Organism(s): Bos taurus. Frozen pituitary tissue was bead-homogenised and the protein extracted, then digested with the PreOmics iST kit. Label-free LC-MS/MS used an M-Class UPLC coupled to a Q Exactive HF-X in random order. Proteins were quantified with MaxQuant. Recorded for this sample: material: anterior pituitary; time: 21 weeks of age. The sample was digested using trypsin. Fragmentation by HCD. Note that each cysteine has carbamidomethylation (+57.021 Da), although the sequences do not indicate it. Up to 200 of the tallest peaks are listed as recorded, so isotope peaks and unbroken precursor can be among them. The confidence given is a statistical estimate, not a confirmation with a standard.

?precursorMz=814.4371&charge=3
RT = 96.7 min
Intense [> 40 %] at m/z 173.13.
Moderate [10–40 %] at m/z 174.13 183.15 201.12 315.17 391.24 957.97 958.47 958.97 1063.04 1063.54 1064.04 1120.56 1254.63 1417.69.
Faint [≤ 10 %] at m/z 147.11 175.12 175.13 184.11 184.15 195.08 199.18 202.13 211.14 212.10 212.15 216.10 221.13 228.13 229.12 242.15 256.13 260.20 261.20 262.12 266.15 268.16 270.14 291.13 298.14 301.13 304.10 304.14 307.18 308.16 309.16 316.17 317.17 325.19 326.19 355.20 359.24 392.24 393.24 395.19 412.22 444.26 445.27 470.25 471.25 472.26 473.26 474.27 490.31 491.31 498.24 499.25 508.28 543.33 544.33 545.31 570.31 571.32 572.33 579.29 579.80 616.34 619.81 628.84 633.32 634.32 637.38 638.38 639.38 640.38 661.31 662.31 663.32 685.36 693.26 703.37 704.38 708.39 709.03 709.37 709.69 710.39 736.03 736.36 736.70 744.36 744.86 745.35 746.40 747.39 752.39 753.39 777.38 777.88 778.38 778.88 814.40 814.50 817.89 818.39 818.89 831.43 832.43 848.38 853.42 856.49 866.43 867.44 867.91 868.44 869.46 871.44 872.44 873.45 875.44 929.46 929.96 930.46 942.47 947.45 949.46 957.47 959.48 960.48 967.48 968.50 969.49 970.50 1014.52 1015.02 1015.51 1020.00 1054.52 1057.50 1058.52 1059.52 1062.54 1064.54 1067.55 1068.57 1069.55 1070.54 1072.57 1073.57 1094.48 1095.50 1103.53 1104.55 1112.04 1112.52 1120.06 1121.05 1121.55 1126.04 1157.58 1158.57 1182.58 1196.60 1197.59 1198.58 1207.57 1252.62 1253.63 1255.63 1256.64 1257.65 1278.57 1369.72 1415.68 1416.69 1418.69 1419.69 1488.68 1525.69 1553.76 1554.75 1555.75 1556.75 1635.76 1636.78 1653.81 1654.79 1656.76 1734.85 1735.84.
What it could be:
1. ERVESLSQVEVILQQSAADIAR, probability 0.90
PTMs: none
Formula: C103H177N31O37
Monoisotopic mass: 2440.2922 Da
Precursor error: -1.1 ppm
Backbone bonds with an ion: 10 of 21
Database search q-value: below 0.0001
Protein match: Laminin subunit beta-1 (LAMB1, F1MNT4)
Peaks accounted for:
m/z 175.12: y1
m/z 184.11: b3-H2O++
m/z 359.24: y3
m/z 471.25: y9-H2O++
m/z 474.27: y4
m/z 545.31: y5
m/z 579.29: b10++
m/z 579.80: b10++ M+1
m/z 616.34: y6
m/z 619.81: b11-H2O++
m/z 685.36: b12++
m/z 703.37: y7
m/z 704.38: y7 M+1
m/z 831.43: y8
m/z 929.46: b8
m/z 930.46: b8 M+1
m/z 942.47: y9-NH3
m/z 1072.57: y10
m/z 1073.57: y10 M+1
m/z 1157.58: b10
m/z 1369.72: b12